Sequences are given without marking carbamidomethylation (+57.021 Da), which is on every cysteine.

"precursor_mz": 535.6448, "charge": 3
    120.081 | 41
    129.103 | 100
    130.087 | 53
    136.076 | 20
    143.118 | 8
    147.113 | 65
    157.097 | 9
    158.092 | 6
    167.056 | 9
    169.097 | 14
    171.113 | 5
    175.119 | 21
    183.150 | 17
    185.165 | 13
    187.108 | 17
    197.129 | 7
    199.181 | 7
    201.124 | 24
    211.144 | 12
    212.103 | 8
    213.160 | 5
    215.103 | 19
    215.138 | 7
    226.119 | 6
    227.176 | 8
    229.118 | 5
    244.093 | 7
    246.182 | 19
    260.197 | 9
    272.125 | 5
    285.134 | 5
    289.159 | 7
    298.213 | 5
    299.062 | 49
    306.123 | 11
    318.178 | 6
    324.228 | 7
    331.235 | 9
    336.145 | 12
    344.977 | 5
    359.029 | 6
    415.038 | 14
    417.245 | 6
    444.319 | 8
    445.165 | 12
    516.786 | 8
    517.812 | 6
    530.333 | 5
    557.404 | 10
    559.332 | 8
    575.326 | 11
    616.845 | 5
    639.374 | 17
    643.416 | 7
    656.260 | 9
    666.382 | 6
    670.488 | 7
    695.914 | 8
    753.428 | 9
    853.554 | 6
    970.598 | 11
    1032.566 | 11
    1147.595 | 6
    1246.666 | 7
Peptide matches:
1) VDLKDRPFFAGLVK (0.99)
Modifications: none | Chemical formula: C76H121N19O19 | Error: +2.5 ppm | Backbone bonds with an ion: 8 of 13 | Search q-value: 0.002 | Precursor neutral mass: 1603.913 Da | Cleavage: one end was not made by the enzyme
Annotated peaks: [(120.081, "immonium F"), (129.103, "y1-H2O"), (130.087, "y1-NH3"), (147.113, "y1"), (187.108, "a2"), (215.103, "b2"), (246.182, "y2"), (517.812, "y9++"), (575.326, "y10++"), (639.374, "y11++"), (695.914, "y12++"), (753.428, "y13++"), (1246.666, "b11")]

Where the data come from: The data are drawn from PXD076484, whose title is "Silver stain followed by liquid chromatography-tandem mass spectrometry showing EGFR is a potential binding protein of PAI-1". The sample originates from Homo sapiens. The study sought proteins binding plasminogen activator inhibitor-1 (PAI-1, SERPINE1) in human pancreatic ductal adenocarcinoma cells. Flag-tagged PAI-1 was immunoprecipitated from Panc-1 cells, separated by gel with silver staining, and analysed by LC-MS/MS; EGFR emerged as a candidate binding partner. Recorded for this sample: strain: Panc-1; material: pancreatic ductal adenocarcinoma cells; treatment: pull-down with bait Flag-PAI-1; extract: anti-Flag immunoprecipitate. The digest was prepared with trypsin. Fragmentation by HCD; spectra measured on Q Exactive Plus.